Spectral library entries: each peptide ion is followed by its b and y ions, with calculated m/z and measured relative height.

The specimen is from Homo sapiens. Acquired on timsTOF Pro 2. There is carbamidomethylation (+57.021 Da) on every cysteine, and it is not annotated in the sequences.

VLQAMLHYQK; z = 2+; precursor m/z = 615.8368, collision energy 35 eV
275.171=999 y2
575.294=775 y4
341.218=745 b3
819.418=701 y6
438.235=686 y3
688.378=626 y5
890.455=611 y7
956.502=403 b8
1018.514=358 y8

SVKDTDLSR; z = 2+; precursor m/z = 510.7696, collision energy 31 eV
490.262=999 y4
591.310=761 y5
706.337=666 y6
375.235=595 y3
846.420=155 b8
262.151=131 y2

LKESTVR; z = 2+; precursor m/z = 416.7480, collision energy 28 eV
591.310=999 y5
719.405=565 y6
462.267=346 y4
375.235=249 y3
274.187=223 y2
371.229=223 b3

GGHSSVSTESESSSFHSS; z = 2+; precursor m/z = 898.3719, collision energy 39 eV
525.242=999 b6
842.364=754 b9
929.396=660 b10
426.173=593 b5
330.141=567 y3
252.109=533 b3
954.380=466 y9
867.348=381 y8
1184.470=372 y11
1083.422=347 y10
339.141=322 b4
1232.503=305 b13
713.321=262 b8
651.273=245 y6
1271.502=229 y12
1319.535=195 b14
1457.603=186 y14
477.209=178 y4
738.305=169 y7
1058.438=169 b11
1544.635=169 y15
612.274=110 b7
564.241=102 y5
1466.603=93 b15

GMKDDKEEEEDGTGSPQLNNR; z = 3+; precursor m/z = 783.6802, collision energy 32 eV
414.720=999 y7++
371.204=894 y6++
403.205=894 y3
675.313=894 b6
653.759=885 b11++
741.400=837 y6
1521.601=809 b14
1608.633=723 b15
973.918=590 b18++
516.289=514 y4
1043.523=514 y10
1080.986=485 y19++
986.501=466 y9
1306.510=438 b11
531.724=428 b9++
917.376=428 b17++
596.245=419 b10++
804.820=419 b15++
885.454=419 y8
1158.550=390 y11
322.677=361 y5++
644.300=342 y12++
708.821=342 y13++
547.218=333 b5
1191.483=323 b10
732.793=314 b13++
1030.939=314 b19++
1062.441=314 b9
467.203=276 b8++
522.265=257 y10++
933.398=209 b8
1416.635=190 y13
1087.961=152 b20++
493.754=114 y9++
432.191=105 b4
644.347=105 y5
579.779=95 y11++
828.432=95 y7
1016.938=95 y18++

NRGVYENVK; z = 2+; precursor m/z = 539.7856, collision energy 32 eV
489.267=999 y4
271.151=749 b2
590.305=558 b5
427.241=382 b4
719.347=176 b6
833.390=162 b7
964.521=162 y8

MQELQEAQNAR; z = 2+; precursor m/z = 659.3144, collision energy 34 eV
688.337=999 y6
759.334=983 b6
559.295=890 y5
929.480=874 y8
260.106=827 b2
816.396=734 y7
502.233=468 b4
389.149=421 b3
488.258=406 y4
360.199=390 y3
1058.522=187 y9
1072.473=187 b9
1186.581=172 y10

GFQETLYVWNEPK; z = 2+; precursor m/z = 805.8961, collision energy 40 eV
673.330=999 y5
676.330=467 b6
333.156=431 b3
1048.546=367 y8
772.399=337 y6
563.246=284 b5
244.166=219 y2
935.462=219 y7
1149.594=154 y9
839.393=148 b7
373.208=136 y3
1278.636=136 y10
938.462=71 b8
462.198=65 b4
487.251=65 y4

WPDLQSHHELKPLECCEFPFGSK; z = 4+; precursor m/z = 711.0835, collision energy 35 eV
512.250=999 b4
682.356=988 y6
438.235=819 y4
535.287=819 y5
1279.594=763 y21++
971.429=640 y8
920.934=618 y15++
1243.585=595 b10
735.823=561 y12++
1101.509=561 y18++
799.871=471 y13++
1131.460=471 y9
566.234=449 y9++
284.139=427 b2
291.166=303 y3
640.309=303 b5
1373.586=247 y11
811.398=135 y7
989.464=135 y16++
1260.502=135 y10
864.400=123 b7
1470.639=112 y12

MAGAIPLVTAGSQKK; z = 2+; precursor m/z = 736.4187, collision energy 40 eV
1028.610=999 y10
331.143=860 b4
547.320=835 y5
1141.694=594 y11
654.364=443 b7
260.106=341 b3
444.228=341 b5
541.280=316 b6
719.405=278 y7
1212.731=278 y12
1269.753=278 y13
931.557=177 y9
490.298=152 y4
618.357=152 y6
818.473=126 y8

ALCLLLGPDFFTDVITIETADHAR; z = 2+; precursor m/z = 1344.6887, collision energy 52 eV
684.411=999 b6
1348.697=999 b12
571.327=906 b5
741.433=814 b7
1013.501=684 y9
345.159=647 b3
569.279=537 y5
458.243=481 b4
670.327=240 y6
1247.649=222 b11
1588.797=222 y14
1225.654=204 y11

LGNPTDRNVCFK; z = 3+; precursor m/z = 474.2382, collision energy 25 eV
625.801=999 y10++
520.253=983 y8++
568.779=815 y9++
564.267=676 b10++
1136.552=569 y9
412.216=538 y6++
654.312=384 y11++
469.729=369 y7++
938.451=369 y7
454.212=169 y3

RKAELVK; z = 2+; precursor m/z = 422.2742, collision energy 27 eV
598.367=999 b5
356.240=920 b3
359.265=598 y3
485.283=547 b4
687.440=254 y6
697.436=231 b6

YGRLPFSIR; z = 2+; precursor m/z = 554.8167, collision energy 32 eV
619.356=999 y5
732.440=735 y6
377.193=455 b3
821.430=411 b7
587.330=162 b5
522.303=147 y4
734.398=147 b6